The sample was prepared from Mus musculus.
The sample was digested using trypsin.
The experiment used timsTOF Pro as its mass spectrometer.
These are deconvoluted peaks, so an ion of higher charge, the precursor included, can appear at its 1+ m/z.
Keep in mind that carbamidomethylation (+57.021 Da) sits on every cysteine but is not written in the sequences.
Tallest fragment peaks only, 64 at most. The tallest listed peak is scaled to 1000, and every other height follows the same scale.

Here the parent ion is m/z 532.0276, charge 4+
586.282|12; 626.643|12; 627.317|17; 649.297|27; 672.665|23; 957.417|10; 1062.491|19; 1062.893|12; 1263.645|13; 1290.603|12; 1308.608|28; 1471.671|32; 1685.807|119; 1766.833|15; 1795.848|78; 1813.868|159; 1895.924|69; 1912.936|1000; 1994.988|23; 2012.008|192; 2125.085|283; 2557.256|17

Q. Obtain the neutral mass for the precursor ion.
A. Computed: 2124.081 Da. Method: (m/z − 1.00728) × 4.

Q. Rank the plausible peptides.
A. IVVQK[+86.0368]YHTINGHNCEVK
Posterior probability: 90%

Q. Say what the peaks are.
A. 649.297 (y(5)), 957.417 (y(8)), 586.282 (y(10)^2+), 1308.608 (y(11)), 1471.671 (y(12)), 1685.807 (y(13)), 1813.868 (y(14)), 1912.936 (y(15)), 2012.008 (y(16)), 627.317 (b(15)^3+), 1290.603 (y(11)-H2O), 1795.848 (y(14)-H2O), 1895.924 (y(15)-NH3), 1994.988 (y(16)-NH3), 2125.085 (p)

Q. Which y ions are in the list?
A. y5, y8, y10, y11, y12, y13, y14, y15 and y16.